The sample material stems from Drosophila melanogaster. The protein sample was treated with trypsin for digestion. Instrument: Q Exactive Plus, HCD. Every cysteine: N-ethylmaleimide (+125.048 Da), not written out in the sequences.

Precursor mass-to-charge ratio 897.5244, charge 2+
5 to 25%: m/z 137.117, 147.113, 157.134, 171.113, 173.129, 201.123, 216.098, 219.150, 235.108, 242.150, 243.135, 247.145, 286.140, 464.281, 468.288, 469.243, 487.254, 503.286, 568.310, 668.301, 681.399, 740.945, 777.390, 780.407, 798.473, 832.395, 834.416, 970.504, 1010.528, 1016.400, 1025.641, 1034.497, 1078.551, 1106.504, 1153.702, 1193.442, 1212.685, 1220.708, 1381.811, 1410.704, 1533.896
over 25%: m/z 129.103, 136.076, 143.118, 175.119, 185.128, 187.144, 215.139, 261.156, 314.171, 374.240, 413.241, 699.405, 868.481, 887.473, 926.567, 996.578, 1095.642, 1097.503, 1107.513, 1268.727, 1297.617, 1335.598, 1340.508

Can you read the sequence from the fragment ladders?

The neutral mass of the precursor (m/z 897.5244, 2+) is 1793.034 Da.

y ladder from the C-terminus, baseline water + proton = 19.018:
y1 147.113: +128.095 = K
y2 261.156: +114.043 = N
y3 374.240: +113.084 = L/I
y4 503.286: +129.046 = E
y6 699.405: +196.119 = a gap that fits P + V (order open)
y7 798.473: +99.068 = V
y8 926.567: +128.094 = K
y9 1025.641: +99.074 = V
y10 1153.702: +128.061 = Q
y11 1268.727: +115.025 = D
y12 1381.811: +113.084 = L/I
From the last y ion to the intact peptide (MH+): 412.23 = a gap (residues unknown)

Series: b; read from: N-terminus; start: a proton (1.007):
b2 185.128: +184.121 = a gap that fits A + L/I (order open)
b3 314.171: +129.043 = E
b4 413.241: +99.070 = V
b? 868.481: +455.240 = a gap (residues unknown)
b? 996.578: +128.097 = K
b? 1095.642: +99.064 = V
b? 1533.896: +438.254 = a gap (residues unknown)
Subtract the last b ion from the whole peptide (MH+, less water): 242.13 = a gap that fits E + L/I, or K + N (order open)

These steps get as far as <gap 184.121>EVLDQVKV<gap 196.119>ELNK, leaving the gaps open. L = Leu or Ile.

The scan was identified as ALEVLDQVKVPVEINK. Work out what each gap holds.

184.121 Da is AL, whose residues add up to 184.121.
196.119 Da is PV, whose residues add up to 196.121.
The peptide's calculated mass is 1793.030 Da.

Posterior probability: 99%
Peak identities:
m/z 129.103: y1-H2O
m/z 147.113: y1
m/z 157.134: a2
m/z 185.128: b2
m/z 261.156: y2
m/z 314.171: b3
m/z 374.240: y3
m/z 413.241: b4
m/z 503.286: y4
m/z 681.399: y6-H2O
m/z 699.405: y6
m/z 740.945: y13²⁺
m/z 798.473: y7
m/z 868.481: b8
m/z 926.567: y8
m/z 996.578: b9
m/z 1025.641: y9
m/z 1095.642: b10
m/z 1153.702: y10
m/z 1268.727: y11
m/z 1381.811: y12
m/z 1533.896: b14